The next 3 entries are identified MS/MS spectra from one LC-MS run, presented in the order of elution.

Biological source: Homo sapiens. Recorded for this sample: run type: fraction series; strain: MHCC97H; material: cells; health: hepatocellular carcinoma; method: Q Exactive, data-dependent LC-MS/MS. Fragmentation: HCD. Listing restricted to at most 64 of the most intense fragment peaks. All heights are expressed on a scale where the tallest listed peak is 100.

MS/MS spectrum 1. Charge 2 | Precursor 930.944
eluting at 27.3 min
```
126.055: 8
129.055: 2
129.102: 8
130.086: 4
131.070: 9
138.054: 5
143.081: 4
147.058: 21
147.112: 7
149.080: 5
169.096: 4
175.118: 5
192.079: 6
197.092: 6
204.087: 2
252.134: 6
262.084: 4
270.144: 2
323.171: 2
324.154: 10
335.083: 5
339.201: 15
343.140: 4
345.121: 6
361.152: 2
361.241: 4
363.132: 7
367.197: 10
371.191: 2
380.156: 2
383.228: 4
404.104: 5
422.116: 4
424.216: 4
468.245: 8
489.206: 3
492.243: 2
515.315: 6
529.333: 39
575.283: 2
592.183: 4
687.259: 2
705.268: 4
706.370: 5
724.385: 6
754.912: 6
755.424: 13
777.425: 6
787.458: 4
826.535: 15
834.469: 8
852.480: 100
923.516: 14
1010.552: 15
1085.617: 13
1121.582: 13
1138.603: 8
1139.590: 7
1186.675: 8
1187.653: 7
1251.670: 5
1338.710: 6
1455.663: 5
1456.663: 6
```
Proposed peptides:
#1 (+43.01)-TSMC(+57.02)SIQSAPPEPATLK 0.99
From protein: Calpastatin (CAST, P20810)
Species: Homo sapiens
Precursor neutral mass: 1859.873 Da
Assigned peaks: [(129.10, "y1-H2O"), (130.09, "y1-NH3"), (147.11, "y1"), (169.10, "int(AP)"), (252.13, "int(PAT-H2O)"), (270.14, "int(PAT)"), (324.15, "int(PPE)"), (343.14, "int(C(+57.02)SI-H2O)"), (345.12, "b3-H2O"), (361.15, "int(C(+57.02)SI)"), (361.24, "y3"), (363.13, "b3"), (383.23, "int(PATL)"), (492.24, "int(PPEPA)"), (529.33, "y5"), (592.18, "b5-H2O"), (705.27, "b6-H2O"), (755.42, "y7"), (834.47, "y8-H2O"), (852.48, "y8"), (923.52, "y9"), (1010.55, "y10"), (1121.58, "y11-NH3"), (1138.60, "y11"), (1251.67, "y12"), (1338.71, "y13")]

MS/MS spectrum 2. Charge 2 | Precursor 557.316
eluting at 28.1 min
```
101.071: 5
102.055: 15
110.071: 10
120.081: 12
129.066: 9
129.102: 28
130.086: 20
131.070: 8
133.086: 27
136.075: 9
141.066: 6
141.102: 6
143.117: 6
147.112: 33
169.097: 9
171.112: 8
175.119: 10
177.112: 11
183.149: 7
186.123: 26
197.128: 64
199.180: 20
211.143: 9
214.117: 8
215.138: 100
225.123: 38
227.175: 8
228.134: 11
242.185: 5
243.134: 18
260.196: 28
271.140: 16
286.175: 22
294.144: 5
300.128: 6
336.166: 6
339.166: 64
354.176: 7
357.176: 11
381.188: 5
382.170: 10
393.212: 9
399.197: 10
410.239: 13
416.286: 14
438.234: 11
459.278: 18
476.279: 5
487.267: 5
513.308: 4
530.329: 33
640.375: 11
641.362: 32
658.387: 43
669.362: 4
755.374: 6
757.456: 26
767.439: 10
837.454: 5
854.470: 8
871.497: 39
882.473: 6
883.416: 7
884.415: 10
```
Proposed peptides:
#1 ELNVQNGVLK 0.99
From protein: Splicing factor 3B subunit 1 (SF3B1, O75533)
Species: Homo sapiens
Precursor neutral mass: 1112.617 Da
Assigned peaks: [(101.07, "imm. Q"), (102.06, "a1"), (129.10, "y1-H2O"), (130.09, "y1-NH3"), (147.11, "y1"), (186.12, "int(NV-CO)"), (214.12, "int(NV)"), (215.14, "a2"), (225.12, "b2-H2O"), (228.13, "int(LN)"), (242.19, "y2-H2O"), (243.13, "b2"), (260.20, "y2"), (271.14, "int(NGV)"), (300.13, "int(QNG)"), (339.17, "b3-H2O"), (357.18, "b3"), (399.20, "int(VQNG)"), (416.29, "y4"), (438.23, "b4-H2O"), (513.31, "y5-NH3"), (530.33, "y5"), (641.36, "y6-NH3"), (658.39, "y6"), (755.37, "b7"), (757.46, "y7"), (854.47, "y8-NH3"), (871.50, "y8")]

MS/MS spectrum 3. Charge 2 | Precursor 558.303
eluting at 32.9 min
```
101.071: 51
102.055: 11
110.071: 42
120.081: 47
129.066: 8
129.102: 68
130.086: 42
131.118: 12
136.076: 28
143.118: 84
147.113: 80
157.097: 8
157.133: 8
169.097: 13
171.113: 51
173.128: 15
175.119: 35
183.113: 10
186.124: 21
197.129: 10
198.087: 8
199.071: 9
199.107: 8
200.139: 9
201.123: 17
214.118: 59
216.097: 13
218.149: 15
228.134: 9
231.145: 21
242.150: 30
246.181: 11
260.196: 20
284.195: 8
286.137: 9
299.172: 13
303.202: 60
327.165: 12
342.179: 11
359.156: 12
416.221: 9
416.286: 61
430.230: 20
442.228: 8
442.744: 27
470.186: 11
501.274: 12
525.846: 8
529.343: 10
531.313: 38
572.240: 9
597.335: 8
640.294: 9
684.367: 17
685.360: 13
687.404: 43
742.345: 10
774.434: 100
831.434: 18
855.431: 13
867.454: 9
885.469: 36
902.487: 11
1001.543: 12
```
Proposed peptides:
#1 (+43.01)-GLQSGVDIGVK 0.99
From protein: Calponin-2 (CNN2, Q99439)
Species: Homo sapiens
Precursor neutral mass: 1114.591 Da
Assigned peaks: [(101.07, "imm. Q"), (129.10, "y1-H2O"), (130.09, "y1-NH3"), (147.11, "y1"), (186.12, "a2"), (214.12, "b2"), (246.18, "y2"), (286.14, "int(DIG)"), (303.20, "y3"), (342.18, "b3"), (359.16, "int(SGVD)"), (416.29, "y4"), (442.74, "y9-H2O^2+"), (531.31, "y5"), (687.40, "y7"), (774.43, "y8"), (885.47, "y9-NH3"), (902.49, "y9")]